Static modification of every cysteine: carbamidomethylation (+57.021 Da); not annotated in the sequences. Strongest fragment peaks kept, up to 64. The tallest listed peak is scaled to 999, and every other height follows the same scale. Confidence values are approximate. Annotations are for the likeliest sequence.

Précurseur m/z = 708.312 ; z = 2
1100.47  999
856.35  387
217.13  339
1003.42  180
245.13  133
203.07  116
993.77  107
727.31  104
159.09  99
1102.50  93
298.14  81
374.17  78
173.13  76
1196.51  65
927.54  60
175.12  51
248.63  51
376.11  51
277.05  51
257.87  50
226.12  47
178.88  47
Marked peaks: 175.12 -> y1 +R, 727.31 -> y5, 856.35 -> y6 +E, 1003.42 -> y7 +F, 1100.47 -> y8 +P, 203.07 -> b2 +DS, 298.14 -> b3-H2O, 217.13 -> int PF-CO, 245.13 -> int PF, 374.17 -> int PFE
ID: DSLPFEYEMER 99%
Share of listed intensity explained: 76% | Bond coverage: 6 of 10 | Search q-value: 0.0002 | Protein: 5'-3' exoribonuclease 1 (xrn-1, Q9BHK7) | Residues: 276-286 | Neutral mass: 1414.609 Da | Order not fixed by the main ion series: D1-S2, Y7-E10

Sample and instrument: Biological source: Caenorhabditis elegans. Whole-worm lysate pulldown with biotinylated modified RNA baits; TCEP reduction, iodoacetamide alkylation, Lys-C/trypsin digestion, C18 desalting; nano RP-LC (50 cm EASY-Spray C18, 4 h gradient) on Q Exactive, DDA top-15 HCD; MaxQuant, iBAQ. Experimental condition: material: whole worm lysate, RNA bait pulldown; time: gravid adult; medium: NGM plates with E. coli HB101. The proteins underwent trypsin digestion. Note that the instrument was Q Exactive. Fragment peaks have been charge-reduced to 1+ wherever their charge could be determined.